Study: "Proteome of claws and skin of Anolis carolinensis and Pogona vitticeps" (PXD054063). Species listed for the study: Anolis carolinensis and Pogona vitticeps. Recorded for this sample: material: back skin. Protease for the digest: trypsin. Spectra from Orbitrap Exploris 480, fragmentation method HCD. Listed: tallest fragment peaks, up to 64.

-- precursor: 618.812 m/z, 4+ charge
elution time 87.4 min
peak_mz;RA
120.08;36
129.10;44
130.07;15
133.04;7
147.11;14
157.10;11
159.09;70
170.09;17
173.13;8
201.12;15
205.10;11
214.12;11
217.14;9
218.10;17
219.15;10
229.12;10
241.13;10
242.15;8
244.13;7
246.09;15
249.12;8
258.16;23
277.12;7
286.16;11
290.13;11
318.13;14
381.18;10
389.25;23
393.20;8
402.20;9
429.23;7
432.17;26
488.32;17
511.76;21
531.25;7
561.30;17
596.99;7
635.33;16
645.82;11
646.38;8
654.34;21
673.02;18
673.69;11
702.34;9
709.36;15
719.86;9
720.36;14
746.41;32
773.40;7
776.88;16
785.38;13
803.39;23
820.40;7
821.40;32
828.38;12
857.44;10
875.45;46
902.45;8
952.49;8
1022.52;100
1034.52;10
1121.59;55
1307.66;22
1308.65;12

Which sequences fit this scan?
LDKFDTTVNMWVFEEEVGGKK - firm, 99%

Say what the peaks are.
* 147.11 = y1
* 389.25 = y4
* 488.32 = y5
* 746.41 = y7
* 875.45 = y8
* 1022.52 = y9
* 511.76 = y9^2+
* 1121.59 = y10
* 561.30 = y10^2+
* 1307.66 = y11
* 654.34 = y11^2+
* 719.86 = y12^2+
* 776.88 = y13^2+
* 229.12 = b2
* 720.36 = b6
* 821.40 = b7
* 1034.52 = b9
* 129.10 = y1-18
* 857.44 = y8-18
* 429.23 = y8-18^2+
* 645.82 = y11-17^2+
* 244.13 = b4-17^2+
* 702.34 = b6-18
* 803.39 = b7-18
* 402.20 = b7-18^2+
* 902.45 = b8-18
* 201.12 = a2
* 157.10 = int VG
* 214.12 = int VN
* 218.10 = int NM-28
* 246.09 = int NM
* 249.12 = int FE-28
* 258.16 = int WV-28
* 277.12 = int FE
* 286.16 = int WV
* 290.13 = int MW-28
* 318.13 = int MW
* 432.17 = int NMW
* 120.08 = imm(F)
* 159.09 = imm(W)

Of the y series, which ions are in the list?
y1, y4, y5, y7, y8, y9, y10, y11, y12 and y13.

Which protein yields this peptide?
Glycerol-3-phosphate dehydrogenase [NAD(+)] (GPD1, A0A6J0SY60, Pogona vitticeps), residues 29 to 49.

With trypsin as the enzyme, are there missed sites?
The enzyme failed to cut after K3 and K20, giving a count of 2.

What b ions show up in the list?
b2, b6, b7 and b9.